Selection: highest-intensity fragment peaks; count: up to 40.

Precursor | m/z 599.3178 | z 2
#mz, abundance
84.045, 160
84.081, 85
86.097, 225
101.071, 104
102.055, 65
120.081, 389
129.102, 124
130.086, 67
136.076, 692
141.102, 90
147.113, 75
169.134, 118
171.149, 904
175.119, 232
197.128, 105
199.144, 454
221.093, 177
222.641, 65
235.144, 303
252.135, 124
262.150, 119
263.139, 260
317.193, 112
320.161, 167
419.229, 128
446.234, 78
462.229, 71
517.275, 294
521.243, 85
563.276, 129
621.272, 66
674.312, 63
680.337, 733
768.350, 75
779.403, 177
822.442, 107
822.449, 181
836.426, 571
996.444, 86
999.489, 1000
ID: VVYGVYAEAAR (secure, 99%)
Formula: C55H84N14O16 | Monoisotopic mass: 1196.6190 Da | Protein match: Enoyl reductase (ER) domain-containing protein (BJF96_g212, A0A2J8F1L9) | Residues: 265-275 | Specificity: one end was not made by the enzyme | Order taken from the database: none
Peaks accounted for: 175.119 (y1) | 317.193 (y3) | 446.234 (y4) | 517.275 (y5) | 680.337 (y6) | 779.403 (y7) | 836.426 (y8) | 999.489 (y9) | 199.144 (b2) | 419.229 (b4) | 171.149 (a2) | 221.093 (internal YG) | 235.144 (internal VY-CO) | 263.139 (internal VY) | 320.161 (internal VYG) | 84.045 (imm E-H2O) | 102.055 (imm E) | 136.076 (imm Y)

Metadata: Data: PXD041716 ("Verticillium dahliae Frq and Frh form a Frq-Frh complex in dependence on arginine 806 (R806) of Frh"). The sample under study is from Verticillium dahliae JR2. Recorded for this sample: strain: JR2; material: mycelium; medium: simulated xylem medium; time: 2 days; extract: GFP pull-down eluate. Enzymatic digestion was performed using trypsin. Data acquired on Q Exactive HF. Multiply charged fragments may be listed at their singly charged m/z, since the data were charge-deconvoluted.